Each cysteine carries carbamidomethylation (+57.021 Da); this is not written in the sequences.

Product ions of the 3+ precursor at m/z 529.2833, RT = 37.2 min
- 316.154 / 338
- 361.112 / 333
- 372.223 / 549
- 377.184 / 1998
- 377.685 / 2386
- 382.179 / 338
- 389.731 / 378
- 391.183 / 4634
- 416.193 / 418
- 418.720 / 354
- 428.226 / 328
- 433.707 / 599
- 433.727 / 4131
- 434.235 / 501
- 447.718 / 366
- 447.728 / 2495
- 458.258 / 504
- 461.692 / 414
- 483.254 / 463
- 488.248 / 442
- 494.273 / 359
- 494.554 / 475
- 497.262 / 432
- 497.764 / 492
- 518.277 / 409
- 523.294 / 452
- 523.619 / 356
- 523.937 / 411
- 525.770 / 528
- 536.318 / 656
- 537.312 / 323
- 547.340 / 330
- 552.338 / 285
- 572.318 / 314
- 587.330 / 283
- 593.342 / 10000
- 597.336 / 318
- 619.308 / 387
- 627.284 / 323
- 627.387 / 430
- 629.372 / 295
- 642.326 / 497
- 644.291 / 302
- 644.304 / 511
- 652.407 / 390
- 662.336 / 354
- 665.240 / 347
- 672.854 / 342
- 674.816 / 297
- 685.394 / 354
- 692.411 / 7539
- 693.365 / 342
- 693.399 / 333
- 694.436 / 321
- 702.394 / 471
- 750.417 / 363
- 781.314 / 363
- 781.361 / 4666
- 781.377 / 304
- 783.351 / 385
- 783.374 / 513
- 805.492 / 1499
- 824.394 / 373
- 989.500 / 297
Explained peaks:
- y4, 536.318
- y5, 593.342
- y6, 692.411
- y7, 805.492
- y12++, 685.394
- b3, 316.154
- b6, 644.304
- b7, 781.361
- b7++, 391.183
- b8++, 447.728
- b9++, 497.262
- b10++, 525.770
- y3-NH3, 372.223
- b6-NH3, 627.284
- b7-H2O++, 382.179
- b9-H2O++, 488.248
- prec-NH3+++, 523.619
- internal-VRGD, 428.226
- b9++ iso1, 497.764
Plausible peptides:
  SEVRGDHLVGFTLR, 99%
Theoretical neutral mass: 1584.8372 Da; Precursor mass error: -5.8 ppm; Matched intensity: 60%; Bonds covered: 7 of 13; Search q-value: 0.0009; Source protein: 3-ketoacyl-CoA thiolase (NEF87_001314, A0ABY6HRC0); Protein positions: 31-44; Organism: Candidatus Lokiarchaeum; Precursor neutral mass: 1584.828 Da; Specificity: one end was not made by the enzyme

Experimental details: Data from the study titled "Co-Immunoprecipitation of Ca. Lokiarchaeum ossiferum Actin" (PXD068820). Organism: Candidatus Lokiarchaeum ossiferum. The sample: material: formaldehyde-crosslinked cell lysate; treatment: IgG beads (control); extract: immunoprecipitation, on-bead digest. The digestion used trypsin. The peptides were measured on timsTOF HT.